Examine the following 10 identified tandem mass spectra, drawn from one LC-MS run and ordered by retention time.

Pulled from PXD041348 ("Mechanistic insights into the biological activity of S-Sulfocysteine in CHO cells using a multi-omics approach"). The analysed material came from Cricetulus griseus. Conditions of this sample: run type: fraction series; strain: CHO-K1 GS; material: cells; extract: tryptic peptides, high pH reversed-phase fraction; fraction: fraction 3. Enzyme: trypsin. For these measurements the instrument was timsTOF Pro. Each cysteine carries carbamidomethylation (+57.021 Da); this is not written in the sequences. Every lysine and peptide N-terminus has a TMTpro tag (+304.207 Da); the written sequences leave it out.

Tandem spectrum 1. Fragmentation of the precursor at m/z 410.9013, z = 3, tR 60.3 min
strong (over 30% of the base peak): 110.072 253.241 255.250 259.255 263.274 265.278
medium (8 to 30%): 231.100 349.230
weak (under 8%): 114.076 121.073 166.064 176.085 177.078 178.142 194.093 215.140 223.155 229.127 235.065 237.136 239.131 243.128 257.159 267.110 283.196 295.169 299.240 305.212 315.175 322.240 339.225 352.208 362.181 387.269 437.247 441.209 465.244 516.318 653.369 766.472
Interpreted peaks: imm(H) (110.072), y(4) (516.318), a(1) (437.247), b(1) (465.244), y(3) (387.269), whole tag (305.212), y(2)-NH3 (257.159), y(6) (766.472), y(5) (653.369)
Match: CLHELVR, probability 90%
Theoretical neutral mass: 1229.6875 Da
Share of listed intensity explained: 29%
Observed mass: 1229.682 Da
Order not shown by the fragments: L5-R7

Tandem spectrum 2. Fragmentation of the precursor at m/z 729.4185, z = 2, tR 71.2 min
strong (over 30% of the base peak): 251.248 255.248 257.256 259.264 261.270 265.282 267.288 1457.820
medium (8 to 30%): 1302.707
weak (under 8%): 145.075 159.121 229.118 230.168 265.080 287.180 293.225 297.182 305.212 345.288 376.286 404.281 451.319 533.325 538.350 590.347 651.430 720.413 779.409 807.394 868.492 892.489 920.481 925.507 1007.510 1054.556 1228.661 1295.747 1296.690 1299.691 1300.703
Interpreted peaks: p (1457.820), y(2) (538.350), y(7) (1054.556), b(5) (807.394), b(1) (404.281), b(6) (920.481), y(6) (925.507), b(2) (533.325), a(1) (376.286), b(7) (1007.510), p-H2O++ (720.413), a(6) (892.489), whole tag (305.212), y(5) (868.492), y(3) (651.430), b(3) (590.347), y(1) (451.319)
Match: VEGGCISK, probability 90%
Theoretical neutral mass: 1456.8205 Da
Share of listed intensity explained: 22%
From protein: Tetraspanin (Cd151, A0A061IBK7)
Observed mass: 1456.822 Da
Order not shown by the fragments: G4-C5

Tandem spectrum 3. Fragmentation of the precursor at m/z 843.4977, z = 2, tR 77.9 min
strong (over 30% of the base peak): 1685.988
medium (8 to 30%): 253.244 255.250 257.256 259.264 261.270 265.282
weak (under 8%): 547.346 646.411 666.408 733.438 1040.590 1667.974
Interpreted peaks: p (1685.988), b(3) (646.411), y(8) (1040.590), y(4) (666.408), b(2) (547.346), b(4) (733.438)
Match: ELVSSTVSGAK, probability 90%
Theoretical neutral mass: 1684.9856 Da
Share of listed intensity explained: 48%
Observed mass: 1684.981 Da
Order not shown by the fragments: E1-L2, S5-V7, S8-K11

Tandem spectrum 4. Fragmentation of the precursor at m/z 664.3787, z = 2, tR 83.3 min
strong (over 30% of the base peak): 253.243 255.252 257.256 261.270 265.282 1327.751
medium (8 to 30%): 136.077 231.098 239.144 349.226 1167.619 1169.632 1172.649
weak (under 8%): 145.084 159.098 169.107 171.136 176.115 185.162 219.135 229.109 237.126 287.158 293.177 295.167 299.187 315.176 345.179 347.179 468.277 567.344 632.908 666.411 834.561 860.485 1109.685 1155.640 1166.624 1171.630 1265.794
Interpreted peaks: p (1327.751), imm(Y) (136.077), b(3) (666.411), b(2) (567.344), y(8) (860.485), b(1) (468.277)
Match: YVVISTADR, probability 90%
Theoretical neutral mass: 1326.7468 Da
Share of listed intensity explained: 11%
Observed mass: 1326.743 Da
Order not shown by the fragments: I4-R9

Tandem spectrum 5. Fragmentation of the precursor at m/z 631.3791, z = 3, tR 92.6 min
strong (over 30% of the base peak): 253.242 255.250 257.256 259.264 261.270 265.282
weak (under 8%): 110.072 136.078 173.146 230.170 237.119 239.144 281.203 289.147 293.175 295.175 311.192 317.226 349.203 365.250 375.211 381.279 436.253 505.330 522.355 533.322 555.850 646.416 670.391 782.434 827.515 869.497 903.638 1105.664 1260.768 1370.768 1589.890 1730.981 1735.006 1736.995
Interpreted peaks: b(6) (1370.768), y(2)-NH3 (505.330), b(4)++ (555.850), y(4) (782.434), y(2) (522.355), b(1) (436.253)
Match: MKLEMEAK, probability 90%
Theoretical neutral mass: 1891.1093 Da
Share of listed intensity explained: 2%
Observed mass: 1891.115 Da
Order not shown by the fragments: K2-E4, M5-E6, A7-K8

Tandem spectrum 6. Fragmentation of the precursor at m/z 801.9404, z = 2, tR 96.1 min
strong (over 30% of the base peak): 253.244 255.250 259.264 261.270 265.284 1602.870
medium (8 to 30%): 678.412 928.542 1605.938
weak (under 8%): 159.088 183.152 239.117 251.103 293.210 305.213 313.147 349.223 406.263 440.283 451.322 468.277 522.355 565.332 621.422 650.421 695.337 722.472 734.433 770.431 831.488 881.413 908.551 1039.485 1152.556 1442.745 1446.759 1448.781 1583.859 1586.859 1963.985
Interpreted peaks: p (1602.870), y(4) (722.472), y(1) (451.322), y(3) (621.422), b(3) (695.337), whole tag (305.213), b(6) (1039.485), b(7) (1152.556), y(5) (908.551), b(1) (406.263), b(4) (881.413)
Match: TCEWTGLK, probability 90%
Theoretical neutral mass: 1601.8733 Da
Share of listed intensity explained: 25%
Observed mass: 1601.866 Da
Order not shown by the fragments: C2-E3

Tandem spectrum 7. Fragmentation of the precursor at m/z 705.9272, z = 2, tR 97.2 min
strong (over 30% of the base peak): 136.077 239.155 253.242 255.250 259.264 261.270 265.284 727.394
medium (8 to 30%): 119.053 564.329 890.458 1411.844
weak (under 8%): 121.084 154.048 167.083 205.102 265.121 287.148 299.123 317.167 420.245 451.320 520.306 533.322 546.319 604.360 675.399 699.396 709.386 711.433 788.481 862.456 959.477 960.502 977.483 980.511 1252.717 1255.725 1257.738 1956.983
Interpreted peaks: b(3) (604.360), y(1) (451.320), b(4) (675.399), b(1) (420.245), b(5) (788.481), b(2) (533.322)
Match: DLAALGDK, probability 90%
Theoretical neutral mass: 1409.8375 Da
Share of listed intensity explained: 3%
Observed mass: 1409.840 Da
Order not shown by the fragments: G6-D7

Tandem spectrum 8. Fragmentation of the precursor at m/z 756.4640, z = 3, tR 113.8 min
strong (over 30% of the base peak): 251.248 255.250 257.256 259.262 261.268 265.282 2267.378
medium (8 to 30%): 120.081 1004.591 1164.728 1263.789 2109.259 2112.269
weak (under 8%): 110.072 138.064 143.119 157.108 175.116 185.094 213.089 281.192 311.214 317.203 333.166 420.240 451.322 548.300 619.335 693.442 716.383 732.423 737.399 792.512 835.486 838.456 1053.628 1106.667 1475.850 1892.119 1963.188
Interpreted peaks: p (2267.378), y(6) (1004.591), b(7) (1263.789), b(6) (1164.728), b(9) (1475.850), b(4) (619.335), y(1) (451.322), y(12) (1892.119), b(5) (732.423), y(4) (792.512), y(3) (693.442)
Match: AGGEIKVPDVELK, probability 90%
Theoretical neutral mass: 2266.3718 Da
Share of listed intensity explained: 17%
Observed mass: 2266.370 Da
Order not shown by the fragments: G2-E4, P8-D9, E11-L12

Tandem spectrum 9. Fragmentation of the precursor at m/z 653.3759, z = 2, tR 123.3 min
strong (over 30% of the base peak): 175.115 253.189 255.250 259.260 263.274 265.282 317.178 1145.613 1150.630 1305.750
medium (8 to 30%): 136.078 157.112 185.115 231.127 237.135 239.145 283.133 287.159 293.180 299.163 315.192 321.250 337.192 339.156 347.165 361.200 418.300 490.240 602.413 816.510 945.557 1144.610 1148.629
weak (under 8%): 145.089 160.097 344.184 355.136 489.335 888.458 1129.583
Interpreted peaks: p (1305.750), y(3) (490.240), b(3) (602.413), y(2) (361.200), b(1) (418.300), b(5) (816.510), b(6) (945.557), b(2) (489.335), y(7) (888.458)
Match: LAIVDEWR, probability 90%
Theoretical neutral mass: 1304.7413 Da
Share of listed intensity explained: 18%
Observed mass: 1304.737 Da
Order not shown by the fragments: V4-D5, W7-R8

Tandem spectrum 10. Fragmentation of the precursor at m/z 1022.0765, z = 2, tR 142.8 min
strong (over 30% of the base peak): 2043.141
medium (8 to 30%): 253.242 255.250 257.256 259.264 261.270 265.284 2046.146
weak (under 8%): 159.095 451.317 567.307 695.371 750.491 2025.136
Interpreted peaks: p (2043.141), y(1) (451.317), b(2) (567.307), b(3) (695.371), y(3) (750.491)
Match: FDQPLEASTWLK, probability 90%
Theoretical neutral mass: 2042.1334 Da
Share of listed intensity explained: 48%
Observed mass: 2042.138 Da
Order not shown by the fragments: F1-D2, P4-T9, W10-L11